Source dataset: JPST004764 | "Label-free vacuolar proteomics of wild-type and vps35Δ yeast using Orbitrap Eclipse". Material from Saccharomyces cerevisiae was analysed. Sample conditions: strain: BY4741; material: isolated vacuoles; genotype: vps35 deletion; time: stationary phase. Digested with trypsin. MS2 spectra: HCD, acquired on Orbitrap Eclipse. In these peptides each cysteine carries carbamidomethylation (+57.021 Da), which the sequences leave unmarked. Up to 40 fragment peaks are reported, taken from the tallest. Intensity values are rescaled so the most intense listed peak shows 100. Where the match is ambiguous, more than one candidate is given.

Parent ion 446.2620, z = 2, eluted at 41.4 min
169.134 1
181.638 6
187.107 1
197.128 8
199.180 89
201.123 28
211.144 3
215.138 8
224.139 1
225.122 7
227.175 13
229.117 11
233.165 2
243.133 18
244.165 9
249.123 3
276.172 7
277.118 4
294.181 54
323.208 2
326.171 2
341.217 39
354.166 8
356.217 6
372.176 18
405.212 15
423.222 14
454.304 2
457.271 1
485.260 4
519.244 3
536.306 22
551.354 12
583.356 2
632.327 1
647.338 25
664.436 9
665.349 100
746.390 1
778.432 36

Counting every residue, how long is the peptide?
The peptide has 7 residues.

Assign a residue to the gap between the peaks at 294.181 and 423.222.
That is a gap of 129.041, so it matches glutamate (E) (residue mass 129.043).

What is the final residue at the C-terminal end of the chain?
Residue: lysine (K).

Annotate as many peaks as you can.
y2 at 294.18; y3 at 423.22; y4 at 536.31; y5 at 665.35; y6 at 778.43; b2 at 227.18; b3 at 356.22; y2-H2O at 276.17; y3-H2O at 405.21; y5-H2O at 647.34; a2 at 199.18; int(IE-CO) at 215.14; int(IE-H2O) at 225.12; int(IE) at 243.13; int(EF-CO) at 249.12; int(EF) at 277.12; int(ELE-H2O) at 354.17; int(ELE) at 372.18; int(IELE) at 485.26; int(ELEF) at 519.24

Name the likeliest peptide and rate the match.
LIELEFK [99%]

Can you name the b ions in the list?
b2 and b3.

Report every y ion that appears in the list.
y2, y3, y4, y5 and y6.

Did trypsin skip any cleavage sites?
None present.